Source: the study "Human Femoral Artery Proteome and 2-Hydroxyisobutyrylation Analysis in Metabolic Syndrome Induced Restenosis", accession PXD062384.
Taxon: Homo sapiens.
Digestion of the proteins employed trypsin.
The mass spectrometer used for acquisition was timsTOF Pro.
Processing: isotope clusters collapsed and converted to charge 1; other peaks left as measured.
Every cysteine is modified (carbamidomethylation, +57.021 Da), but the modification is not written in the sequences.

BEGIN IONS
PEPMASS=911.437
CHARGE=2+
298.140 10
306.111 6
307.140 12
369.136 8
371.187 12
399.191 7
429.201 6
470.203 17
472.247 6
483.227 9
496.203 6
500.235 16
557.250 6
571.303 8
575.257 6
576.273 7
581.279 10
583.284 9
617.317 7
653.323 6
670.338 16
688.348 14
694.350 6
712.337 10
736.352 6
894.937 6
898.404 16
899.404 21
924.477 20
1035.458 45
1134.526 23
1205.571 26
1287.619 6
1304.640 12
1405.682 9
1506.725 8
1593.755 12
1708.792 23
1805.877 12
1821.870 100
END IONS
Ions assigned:
y2	307.140
y3	470.203
y4	583.284
y5	712.337
y7	898.404
y8	1035.458
y9	1134.526
y10	1205.571
y11	1304.640
y12	1405.682
y13	1506.725
y14	1593.755
y15	1708.792
b6	617.317
b7	688.348
b9	924.477
y11-NH3	1287.619
y12-H2O 2+	694.350
b3-H2O	298.140
b4-H2O	399.191
b5-H2O	500.235
b7-H2O	670.338
prec	1821.870
int(GEEI)	429.201
Suggested sequence: LDSTTVAVHGEEIYCK [very high]
PTMs: only the fixed ones | Chemical formula: C78H124N20O28S | Monoisotopic mass: 1820.8615 Da | Matched intensity: 76% | From protein: Cysteine and glycine-rich protein 1 (CSRP1, P21291) | Residues: 44-59 | Species: Homo sapiens | Residues the ladder does not order: G10-E11, C15-K16